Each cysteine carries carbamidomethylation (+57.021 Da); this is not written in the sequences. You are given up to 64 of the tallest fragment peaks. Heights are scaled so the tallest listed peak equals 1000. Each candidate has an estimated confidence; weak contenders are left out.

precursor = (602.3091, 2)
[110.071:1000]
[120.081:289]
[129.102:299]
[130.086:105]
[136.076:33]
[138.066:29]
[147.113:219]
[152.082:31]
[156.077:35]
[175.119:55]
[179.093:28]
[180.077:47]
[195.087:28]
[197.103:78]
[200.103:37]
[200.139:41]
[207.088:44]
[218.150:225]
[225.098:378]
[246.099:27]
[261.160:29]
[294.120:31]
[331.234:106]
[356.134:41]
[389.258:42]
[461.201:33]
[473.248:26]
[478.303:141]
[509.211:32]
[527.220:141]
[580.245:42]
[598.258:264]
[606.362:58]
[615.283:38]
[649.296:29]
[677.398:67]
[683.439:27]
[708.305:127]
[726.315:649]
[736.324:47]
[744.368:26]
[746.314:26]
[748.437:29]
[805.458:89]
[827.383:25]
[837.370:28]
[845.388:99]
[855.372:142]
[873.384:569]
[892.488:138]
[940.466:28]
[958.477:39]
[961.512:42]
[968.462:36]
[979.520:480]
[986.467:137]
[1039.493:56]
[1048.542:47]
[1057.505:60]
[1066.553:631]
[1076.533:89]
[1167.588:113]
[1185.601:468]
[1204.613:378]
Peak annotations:
ion	m/z
y1 +K	147.113
y2 +A	218.150
y3 +L	331.234
y4 +F	478.303
y5 +Q	606.362
y6 +A	677.398
y7 +A	748.437
y8 +G	805.458
y9 +S	892.488
y10 +S	979.520
y11 +S	1066.553
b2 +HS	225.098
b6	527.220
b7 +A	598.258
b8 +Q	726.315
b9 +F	873.384
b10 +L	986.467
b11 +A	1057.505
y1-H2O	129.102
y1-NH3	130.086
y2-H2O	200.139
y10-H2O	961.512
y11-H2O	1048.542
b2-H2O	207.088
b3-H2O	294.120
b6-H2O	509.211
b7-H2O	580.245
b8-H2O	708.305
b9-H2O	855.372
b10-H2O	968.462
b11-H2O	1039.493
a2	197.103
a9	845.388
a10	958.477
AQ internal	200.103
FL internal	261.160
imm H	110.071
imm F	120.081
Potential peptides:
1. HSSSGAAQFLAK, probability 99%
Modifications: none
Elemental formula: C52H82N16O17
Precursor error: -0.6 ppm
Explained intensity: 80%
Bond coverage: 11 of 11

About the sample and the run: For digestion, trypsin was used. Acquired on Orbitrap Exploris 480.